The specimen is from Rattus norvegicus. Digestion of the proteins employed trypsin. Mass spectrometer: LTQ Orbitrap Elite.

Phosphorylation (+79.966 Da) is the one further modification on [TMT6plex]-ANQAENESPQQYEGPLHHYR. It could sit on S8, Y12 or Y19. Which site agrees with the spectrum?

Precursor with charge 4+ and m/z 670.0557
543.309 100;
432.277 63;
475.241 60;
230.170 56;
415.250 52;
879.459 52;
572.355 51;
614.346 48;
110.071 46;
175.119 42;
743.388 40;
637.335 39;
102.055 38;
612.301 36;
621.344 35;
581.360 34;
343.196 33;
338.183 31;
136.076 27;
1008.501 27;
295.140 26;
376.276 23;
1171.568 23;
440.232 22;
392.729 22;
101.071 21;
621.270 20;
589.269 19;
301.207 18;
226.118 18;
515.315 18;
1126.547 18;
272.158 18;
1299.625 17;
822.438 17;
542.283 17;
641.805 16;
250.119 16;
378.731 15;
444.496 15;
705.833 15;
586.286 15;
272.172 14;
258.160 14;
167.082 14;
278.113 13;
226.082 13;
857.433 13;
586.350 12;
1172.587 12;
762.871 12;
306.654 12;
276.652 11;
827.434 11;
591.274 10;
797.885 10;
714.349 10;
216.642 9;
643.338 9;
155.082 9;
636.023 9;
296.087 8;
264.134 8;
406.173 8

The observation of y9(2+) at 586.286, y9 at 1171.568 and y10 at 1299.625 is consistent with S8 and inconsistent with Y12. Fits S8, not Y19: y3 at 475.241, y4 at 612.301 and y7 at 879.459. It is on S8, making the peptide [TMT6plex]-ANQAENES[Phospho]PQQYEGPLHHYR.

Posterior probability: 99%
Peak identities:
- y1, 175.12
- y2, 338.18
- y3, 475.24
- y4, 612.30
- y4(2+), 306.65
- y6, 822.44
- y7, 879.46
- y7(2+), 440.23
- y8, 1008.50
- y9, 1171.57
- y9(2+), 586.29
- y10, 1299.63
- y11(2+), 714.35
- y12(2+), 762.87
- b1, 301.21
- b2, 415.25
- b3, 543.31
- b4, 614.35
- b5, 743.39
- b6, 857.43
- y10-NH3(2+), 641.81
- y11-NH3(2+), 705.83
- a3, 515.32
- a4, 586.35
- GP internal, 155.08
- PQ internal, 226.12
- imm Q, 101.07
- imm E, 102.06
- imm H, 110.07
- imm Y, 136.08
- cleaved tag, 230.17